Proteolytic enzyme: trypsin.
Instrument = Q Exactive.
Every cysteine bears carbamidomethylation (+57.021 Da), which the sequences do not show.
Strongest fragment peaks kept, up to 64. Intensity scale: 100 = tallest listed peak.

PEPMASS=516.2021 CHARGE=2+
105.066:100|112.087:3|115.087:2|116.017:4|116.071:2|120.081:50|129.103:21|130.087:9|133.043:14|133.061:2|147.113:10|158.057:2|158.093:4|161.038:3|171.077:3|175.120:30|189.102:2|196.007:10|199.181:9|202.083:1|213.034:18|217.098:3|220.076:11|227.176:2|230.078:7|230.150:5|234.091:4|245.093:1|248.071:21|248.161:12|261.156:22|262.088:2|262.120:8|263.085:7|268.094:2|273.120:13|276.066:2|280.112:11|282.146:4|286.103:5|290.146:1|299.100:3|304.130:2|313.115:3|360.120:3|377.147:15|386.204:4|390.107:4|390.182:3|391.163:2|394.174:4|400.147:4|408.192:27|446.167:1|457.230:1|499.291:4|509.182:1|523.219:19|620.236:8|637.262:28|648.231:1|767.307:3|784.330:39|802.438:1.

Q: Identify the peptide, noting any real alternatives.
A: SCFNDCTK, high, 99%

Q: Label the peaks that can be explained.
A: 120.081 immonium F; 129.103 y1-H2O; 130.087 y1-NH3; 133.043 immonium C(cam); 147.113 y1; 220.076 a2; 230.150 y2-H2O; 248.071 b2; 248.161 y2; 377.147 internal FND; 390.107 internal NDC; 390.182 y3-H2O; 391.163 y3-NH3; 408.192 y3; 509.182 b4; 523.219 y4; 620.236 y5-NH3; 637.262 y5; 767.307 y6-NH3; 784.330 y6